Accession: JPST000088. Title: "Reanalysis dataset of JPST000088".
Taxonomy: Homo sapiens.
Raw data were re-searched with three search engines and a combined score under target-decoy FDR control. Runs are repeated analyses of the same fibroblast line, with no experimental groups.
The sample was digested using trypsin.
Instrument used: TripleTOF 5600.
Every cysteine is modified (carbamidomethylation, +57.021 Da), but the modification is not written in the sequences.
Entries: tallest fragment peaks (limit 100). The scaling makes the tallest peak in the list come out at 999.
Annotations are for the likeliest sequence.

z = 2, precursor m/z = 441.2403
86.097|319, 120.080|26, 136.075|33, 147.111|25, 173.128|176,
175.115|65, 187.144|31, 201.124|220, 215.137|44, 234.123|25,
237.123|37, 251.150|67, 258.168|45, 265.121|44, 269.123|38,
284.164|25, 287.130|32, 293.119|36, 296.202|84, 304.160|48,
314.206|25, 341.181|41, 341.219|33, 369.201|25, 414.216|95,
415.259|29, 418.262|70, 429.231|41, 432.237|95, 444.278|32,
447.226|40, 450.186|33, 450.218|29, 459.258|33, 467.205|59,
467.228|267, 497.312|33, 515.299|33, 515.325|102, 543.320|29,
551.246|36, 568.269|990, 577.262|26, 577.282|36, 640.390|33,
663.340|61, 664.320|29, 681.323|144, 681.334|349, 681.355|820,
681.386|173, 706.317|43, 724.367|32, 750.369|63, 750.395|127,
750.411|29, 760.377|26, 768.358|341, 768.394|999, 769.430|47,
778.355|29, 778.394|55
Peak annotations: 304.160 (y2 +ER), 467.228 (y3 +Y), 568.269 (y4 +T), 681.355 (y5 +L), 341.181 (y5 2+), 768.394 (y6 +S), 201.124 (b2 +LS), 314.206 (b3 +L), 415.259 (b4 +T), 287.130 (y2-NH3), 551.246 (y4-NH3), 663.340 (y5-H2O), 664.320 (y5-NH3), 750.369 (y6-H2O), 296.202 (b3-H2O), 173.128 (a2), 432.237 (precursor-H2O 2+), 187.144 (internal LT-CO), 215.137 (internal LT), 86.097 (Imm-L/I), 136.075 (Imm-Y)
Hits:
1) LSLTYER - 99%
Molecular formula: C39H64N10O13; Theoretical neutral mass: 880.4654 Da; Matched intensity: 63%; Cleavages seen: 5 of 6; Protein: V-type proton ATPase subunit S1 (ATP6AP1, Q15904); Species: Homo sapiens